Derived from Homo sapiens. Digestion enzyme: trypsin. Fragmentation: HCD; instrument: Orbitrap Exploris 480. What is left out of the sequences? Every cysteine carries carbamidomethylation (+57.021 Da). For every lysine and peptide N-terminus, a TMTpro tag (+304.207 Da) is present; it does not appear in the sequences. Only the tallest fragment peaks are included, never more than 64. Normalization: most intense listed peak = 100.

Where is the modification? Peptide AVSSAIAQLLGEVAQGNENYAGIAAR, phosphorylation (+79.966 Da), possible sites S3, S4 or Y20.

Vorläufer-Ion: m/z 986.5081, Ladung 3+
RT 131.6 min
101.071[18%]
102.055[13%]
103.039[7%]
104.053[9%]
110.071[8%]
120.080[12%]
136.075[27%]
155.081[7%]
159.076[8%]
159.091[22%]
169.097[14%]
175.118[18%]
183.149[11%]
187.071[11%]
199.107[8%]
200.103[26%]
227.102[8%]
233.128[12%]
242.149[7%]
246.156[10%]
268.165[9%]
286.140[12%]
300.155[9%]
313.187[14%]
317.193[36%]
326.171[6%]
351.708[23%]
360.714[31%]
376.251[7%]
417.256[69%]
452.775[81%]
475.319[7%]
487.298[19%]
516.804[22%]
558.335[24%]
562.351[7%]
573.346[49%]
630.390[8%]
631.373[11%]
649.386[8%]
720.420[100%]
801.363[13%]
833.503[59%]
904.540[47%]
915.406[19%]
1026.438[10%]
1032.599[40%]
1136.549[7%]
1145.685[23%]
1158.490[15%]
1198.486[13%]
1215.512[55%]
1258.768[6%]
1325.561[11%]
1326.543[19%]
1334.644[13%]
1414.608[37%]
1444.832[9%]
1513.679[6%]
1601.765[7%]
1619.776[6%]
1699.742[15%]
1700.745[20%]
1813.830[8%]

Ion evidence (b5 at 720.420, b6 at 833.503 and y11 at 1215.512) fits Y20, not S4. The ions b5 at 720.420, b6 at 833.503 and y11 at 1215.512 fit Y20 and not S3. Site assignment: Y20 (AVSSAIAQLLGEVAQGNENY(ph)AGIAAR).

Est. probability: 0.99
Fragment matches: y1 = 175.118, y2 = 246.156, y3 = 317.193, y5 = 487.298, y6 = 558.335, y7 = 801.363, y8 = 915.406, y10 = 1158.490, y11 = 1215.512, y13 = 1414.608, y14 = 1513.679, y16 = 1699.742, b1 = 376.251, b2 = 475.319, b3 = 562.351, b4 = 649.386, b5 = 720.420, b6 = 833.503, b7 = 904.540, b8 = 1032.599, b9 = 1145.685, b10 = 1258.768, b12 = 1444.832, y9-H2O = 1026.438, y11-NH3 = 1198.486, y12-H2O = 1325.561, y12-NH3 = 1326.543, b4-H2O = 631.373, SA internal = 159.076, GE internal = 187.071, AQ internal = 200.103, QL internal = 242.149, GEV internal = 286.140, LGE internal = 300.155, IAQ internal = 313.187, imm. Q = 101.071, imm. E = 102.055, imm. Y = 136.075, y16 13C = 1700.745